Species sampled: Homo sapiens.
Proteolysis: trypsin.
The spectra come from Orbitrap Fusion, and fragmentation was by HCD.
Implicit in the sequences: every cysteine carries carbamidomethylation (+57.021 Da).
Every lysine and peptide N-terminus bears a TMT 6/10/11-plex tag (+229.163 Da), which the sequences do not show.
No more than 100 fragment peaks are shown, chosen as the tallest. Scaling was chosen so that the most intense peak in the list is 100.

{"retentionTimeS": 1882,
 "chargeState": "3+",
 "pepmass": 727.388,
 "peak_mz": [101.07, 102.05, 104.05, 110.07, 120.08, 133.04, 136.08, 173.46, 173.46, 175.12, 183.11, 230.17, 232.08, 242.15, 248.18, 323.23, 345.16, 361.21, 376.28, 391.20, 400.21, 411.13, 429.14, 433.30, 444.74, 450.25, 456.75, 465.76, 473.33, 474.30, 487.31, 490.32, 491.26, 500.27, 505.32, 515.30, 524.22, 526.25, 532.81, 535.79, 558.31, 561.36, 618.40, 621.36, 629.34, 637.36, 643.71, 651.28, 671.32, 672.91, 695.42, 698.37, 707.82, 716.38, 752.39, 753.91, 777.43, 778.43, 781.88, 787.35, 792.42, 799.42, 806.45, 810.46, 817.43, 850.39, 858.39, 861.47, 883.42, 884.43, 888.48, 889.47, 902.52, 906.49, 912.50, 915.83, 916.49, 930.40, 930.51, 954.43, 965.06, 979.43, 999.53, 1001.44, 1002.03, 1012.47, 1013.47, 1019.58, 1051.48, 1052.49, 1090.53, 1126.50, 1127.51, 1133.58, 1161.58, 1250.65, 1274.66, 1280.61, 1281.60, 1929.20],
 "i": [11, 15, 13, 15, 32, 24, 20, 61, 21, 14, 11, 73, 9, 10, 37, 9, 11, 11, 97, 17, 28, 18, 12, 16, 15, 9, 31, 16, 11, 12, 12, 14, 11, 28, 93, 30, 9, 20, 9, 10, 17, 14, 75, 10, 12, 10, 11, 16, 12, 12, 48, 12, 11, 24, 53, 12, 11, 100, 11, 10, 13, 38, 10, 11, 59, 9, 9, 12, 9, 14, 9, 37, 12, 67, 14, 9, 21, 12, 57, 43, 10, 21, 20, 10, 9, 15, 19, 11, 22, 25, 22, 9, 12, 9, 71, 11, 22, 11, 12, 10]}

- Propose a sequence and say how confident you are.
  IGN[Deamidated]GGSTLCALQCLEK - 0.95

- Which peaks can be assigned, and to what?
  y4+ 778.43 | y1+ 376.28 | y2+ 505.32 | y3+ 618.40 | intact tag 230.17 | b10+ 1161.58 | y5+ 906.49 | b7+ 817.43 | b8+ 930.51 | b7-H2O+ 799.42 | y5-NH3+ 889.47 | b3+ 515.30 | imm. C(cam) 133.04 | b6+ 716.38 | b11+ 1274.66 | b9+ 1090.53 | imm. E 102.05 | y5-H2O++ 444.74 | b8-H2O+ 912.50 | b6-H2O+ 698.37 | a3+ 487.31 | a8+ 902.52 | b5+ 629.34 | y6+ 1019.58 | int. LCA 345.16 | y8+ 1250.65 | imm. Q 101.07 | int. LQ 242.15 | int. CA 232.08 | y5-H2O+ 888.48 | a10+ 1133.58

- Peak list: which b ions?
  b3, b5, b6, b7, b8, b9, b10 and b11.